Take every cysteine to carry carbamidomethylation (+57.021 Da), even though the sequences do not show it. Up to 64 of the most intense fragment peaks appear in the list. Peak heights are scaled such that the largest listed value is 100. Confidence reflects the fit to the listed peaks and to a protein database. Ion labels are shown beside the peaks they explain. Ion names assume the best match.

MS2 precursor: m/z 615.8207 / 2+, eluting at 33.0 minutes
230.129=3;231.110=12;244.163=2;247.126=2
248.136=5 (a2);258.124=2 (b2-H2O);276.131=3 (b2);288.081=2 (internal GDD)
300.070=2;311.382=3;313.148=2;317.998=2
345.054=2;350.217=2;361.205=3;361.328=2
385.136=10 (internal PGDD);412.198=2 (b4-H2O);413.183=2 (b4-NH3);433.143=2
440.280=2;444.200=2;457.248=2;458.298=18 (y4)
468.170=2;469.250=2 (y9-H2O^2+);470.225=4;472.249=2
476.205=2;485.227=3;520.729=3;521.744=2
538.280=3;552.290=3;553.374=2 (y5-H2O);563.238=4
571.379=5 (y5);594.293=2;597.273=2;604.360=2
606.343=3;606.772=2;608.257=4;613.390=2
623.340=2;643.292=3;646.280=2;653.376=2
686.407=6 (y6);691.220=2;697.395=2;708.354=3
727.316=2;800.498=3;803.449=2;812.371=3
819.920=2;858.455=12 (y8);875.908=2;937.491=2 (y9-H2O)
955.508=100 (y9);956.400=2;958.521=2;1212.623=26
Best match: QFPGDDIPITK, firm
Theoretical neutral mass: 1229.6292 Da | Intensity explained: 53% | Backbone bonds with an ion: 5 of 10 | Source protein: Elongation factor Tu (tufA, Q99QM0) | Position in protein: 162-172 | Species: Caulobacter vibrioides | Neutral mass: 1229.627 Da

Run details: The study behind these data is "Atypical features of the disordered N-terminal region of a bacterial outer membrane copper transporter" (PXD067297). Sample source (organism): Caulobacter vibrioides NA1000. Conditions of this sample: strain: NA1000; medium: PYE. Proteolysis: trypsin. Analysis was carried out on timsTOF Pro.